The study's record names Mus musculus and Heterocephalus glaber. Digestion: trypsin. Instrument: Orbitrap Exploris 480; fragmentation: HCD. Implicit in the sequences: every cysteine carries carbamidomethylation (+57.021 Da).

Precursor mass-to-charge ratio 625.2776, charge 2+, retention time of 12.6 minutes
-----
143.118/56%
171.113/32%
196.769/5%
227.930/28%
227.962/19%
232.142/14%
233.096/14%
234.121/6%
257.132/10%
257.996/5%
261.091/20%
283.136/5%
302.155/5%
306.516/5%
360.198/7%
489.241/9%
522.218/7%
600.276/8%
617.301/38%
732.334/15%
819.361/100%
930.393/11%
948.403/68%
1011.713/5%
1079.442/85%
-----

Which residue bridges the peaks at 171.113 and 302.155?
The distance between the peaks is 131.042, which fits the residue mass of methionine (M), 131.040.

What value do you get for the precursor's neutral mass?
The calculation (m/z − 1.00728) × 2 returns 1248.541 Da.

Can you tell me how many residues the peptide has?
A total of 11 residues.

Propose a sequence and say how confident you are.
AVMESDQEQGR
Confidence: firm, 99%

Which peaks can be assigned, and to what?
143.118 a2, 171.113 b2, 232.142 y2, 233.096 internal ME-CO, 261.091 internal ME, 302.155 b3, 360.198 y3, 489.241 y4, 600.276 y5-NH3, 617.301 y5, 732.334 y6, 819.361 y7, 930.393 y8-H2O, 948.403 y8, 1079.442 y9

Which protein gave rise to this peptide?
Secernin-1 (GW7_21716, G5BRL9, Heterocephalus glaber), residues 601 to 611 (not unique: other genes encoding it, 1).

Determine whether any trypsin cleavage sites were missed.
Missed cleavages: none.